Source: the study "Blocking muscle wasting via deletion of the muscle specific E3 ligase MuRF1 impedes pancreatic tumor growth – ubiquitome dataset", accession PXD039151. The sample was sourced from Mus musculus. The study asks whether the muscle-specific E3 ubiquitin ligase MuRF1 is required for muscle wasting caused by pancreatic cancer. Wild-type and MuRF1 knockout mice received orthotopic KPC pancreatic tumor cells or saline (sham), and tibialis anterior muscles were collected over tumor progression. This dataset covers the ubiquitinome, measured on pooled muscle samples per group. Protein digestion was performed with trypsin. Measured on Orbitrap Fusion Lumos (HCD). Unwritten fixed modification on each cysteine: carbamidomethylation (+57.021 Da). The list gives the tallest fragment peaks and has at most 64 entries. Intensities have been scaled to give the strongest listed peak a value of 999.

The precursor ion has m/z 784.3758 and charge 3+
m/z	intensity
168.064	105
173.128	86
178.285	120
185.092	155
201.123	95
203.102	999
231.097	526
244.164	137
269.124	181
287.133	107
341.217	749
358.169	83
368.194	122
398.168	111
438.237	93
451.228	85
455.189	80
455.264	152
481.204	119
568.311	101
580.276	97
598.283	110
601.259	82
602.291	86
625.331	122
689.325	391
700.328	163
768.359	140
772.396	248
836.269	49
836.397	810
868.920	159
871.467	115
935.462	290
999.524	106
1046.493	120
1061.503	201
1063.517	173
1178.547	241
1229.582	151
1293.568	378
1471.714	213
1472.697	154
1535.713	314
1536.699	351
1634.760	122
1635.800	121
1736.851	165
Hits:
- TEGGATVTVK(gg)DDQVFSM(ox)NPPK - 99%
Molecular formula: C99H159N27O37S
Monoisotopic mass: 2350.1111 Da
Precursor error: -2.3 ppm
Protein: Myosin-4 (Myh4, Q5SX39)
Position in protein: 64-84
Taxon: Mus musculus
Annotation: 173.128 -> int. TV-CO, 201.123 -> int. TV, 203.102 -> a_2, 231.097 -> b_2, 244.164 -> y_2, 287.133 -> int. GGAT, 341.217 -> y_3, 358.169 -> int. K(gg)D, 398.168 -> b_5-H2O, 438.237 -> y_4-NH3, 455.264 -> y_4, 598.283 -> b_7-H2O, 601.259 -> int. K(gg)DDQ, 602.291 -> y_5, 625.331 -> y_6-CH4SO, 689.325 -> y_6, 768.359 -> y_12++, 772.396 -> y_7-CH4SO, 836.397 -> y_7, 871.467 -> y_8-CH4SO, 935.462 -> y_8, 999.524 -> y_9-CH4SO, 1046.493 -> y_9-NH3, 1063.517 -> y_9, 1178.547 -> y_10, 1229.582 -> y_11-CH4SO, 1293.568 -> y_11, 1471.714 -> y_12-CH4SO, 1535.713 -> y_12, 1634.760 -> y_13